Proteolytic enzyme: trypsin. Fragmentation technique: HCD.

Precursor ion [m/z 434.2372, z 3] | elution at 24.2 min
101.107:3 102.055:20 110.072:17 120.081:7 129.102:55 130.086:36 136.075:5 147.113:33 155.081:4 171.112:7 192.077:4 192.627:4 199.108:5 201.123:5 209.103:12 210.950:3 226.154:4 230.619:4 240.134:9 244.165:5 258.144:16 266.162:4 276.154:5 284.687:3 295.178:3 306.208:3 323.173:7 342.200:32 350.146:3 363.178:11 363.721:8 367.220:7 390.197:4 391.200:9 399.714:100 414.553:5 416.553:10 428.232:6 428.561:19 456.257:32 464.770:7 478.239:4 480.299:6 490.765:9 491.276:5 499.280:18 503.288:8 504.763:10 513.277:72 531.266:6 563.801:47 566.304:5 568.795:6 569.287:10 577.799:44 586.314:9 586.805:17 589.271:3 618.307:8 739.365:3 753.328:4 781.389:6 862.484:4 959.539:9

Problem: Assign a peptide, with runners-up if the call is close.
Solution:
  RARLADDLNEK - very high

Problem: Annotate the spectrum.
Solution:
399.714  b7++
513.277  b9++
129.102  y1-H2O+
563.801  y10-H2O++
577.799  b10++
130.086  y1-NH3+
147.113  y1+
342.200  b6++
456.257  b8++
102.055  immonium E
428.561  precursor-NH3+++
258.144  y2-H2O+
504.763  b9-NH3++
569.287  b10-NH3++
391.200  b7-NH3++
618.307  y5+
367.220  b3-NH3+
480.299  b4-NH3+
428.232  precursor-H2O+++
781.389  b7-NH3+
568.795  b10-H2O++
276.154  y2+
192.627  b3++
390.197  y3+
284.687  b5++
101.107  immonium K

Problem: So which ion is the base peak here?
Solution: The peak at m/z 399.714 is the ion b7++, which here means the first 7 residues (RARLADD), charge 2+.

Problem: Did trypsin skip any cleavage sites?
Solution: 2; cleavage was missed after R1 and R3.

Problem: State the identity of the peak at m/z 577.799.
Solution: It is b10++ at m/z 577.799: the first 10 residues (RARLADDLNE), charge 2+.

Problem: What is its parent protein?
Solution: Myocardin (MYOCD, Q8IZQ8), residues 101 to 111 (other genes whose proteins hold it: 2).